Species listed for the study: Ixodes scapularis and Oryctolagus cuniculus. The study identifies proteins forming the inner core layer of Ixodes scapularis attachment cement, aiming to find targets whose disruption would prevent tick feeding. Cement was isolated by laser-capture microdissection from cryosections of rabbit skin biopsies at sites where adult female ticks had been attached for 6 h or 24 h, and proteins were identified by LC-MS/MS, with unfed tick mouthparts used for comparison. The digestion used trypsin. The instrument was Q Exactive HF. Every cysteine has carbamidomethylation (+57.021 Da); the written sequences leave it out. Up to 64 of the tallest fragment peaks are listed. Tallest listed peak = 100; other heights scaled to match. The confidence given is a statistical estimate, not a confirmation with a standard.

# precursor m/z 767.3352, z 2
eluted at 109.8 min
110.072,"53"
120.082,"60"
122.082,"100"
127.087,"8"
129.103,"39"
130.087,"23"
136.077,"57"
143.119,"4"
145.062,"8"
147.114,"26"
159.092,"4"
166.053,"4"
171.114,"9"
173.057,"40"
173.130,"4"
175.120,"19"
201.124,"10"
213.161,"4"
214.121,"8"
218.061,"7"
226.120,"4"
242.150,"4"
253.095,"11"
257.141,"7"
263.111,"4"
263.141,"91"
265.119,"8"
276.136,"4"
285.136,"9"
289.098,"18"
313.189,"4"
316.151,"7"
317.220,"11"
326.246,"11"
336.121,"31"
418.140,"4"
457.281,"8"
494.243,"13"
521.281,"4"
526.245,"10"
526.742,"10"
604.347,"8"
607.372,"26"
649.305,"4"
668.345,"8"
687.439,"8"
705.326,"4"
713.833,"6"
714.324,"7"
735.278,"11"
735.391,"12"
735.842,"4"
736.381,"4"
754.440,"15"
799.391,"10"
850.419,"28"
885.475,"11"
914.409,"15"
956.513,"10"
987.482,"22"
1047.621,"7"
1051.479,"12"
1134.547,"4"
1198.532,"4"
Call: [Carbamyl]-EYFHDMFGM[Oxidation]GIK
Assignment confidence: highly likely, 90%
Could also be: none
Chemical formula: C69H96N16O20S2
Monoisotopic mass: 1532.6428 Da
Explained intensity: 53%
Cleavages seen: 9 of 11
Protein match: Putative vitellogenin-1 (A0A4D5RGV6)
Protein positions: 1020-1031
Measured neutral mass: 1532.656 Da
Peaks accounted for: 147.114 = y1 +K | 317.220 = y3 +GI | 521.281 = y5 +GM[Oxidation] | 668.345 = y6 +F | 799.391 = y7 +M | 914.409 = y8 +D | 1051.479 = y9 +H | 526.245 = y9 2+ | 1198.532 = y10 +F | 173.057 = b1 +[Carbamyl]-E | 336.121 = b2 +Y | 735.278 = b5 +FHD | 129.103 = y1-H2O | 130.087 = y1-NH3 | 457.281 = y5-CH4SO | 604.347 = y6-CH4SO | 735.391 = y7-CH4SO | 850.419 = y8-CH4SO | 987.482 = y9-CH4SO | 494.243 = y9-CH4SO 2+ | 1134.547 = y10-CH4SO | 145.062 = a1 | 110.072 = immonium H | 120.082 = immonium F | 136.077 = immonium Y | 526.742 = y9 2+ M+1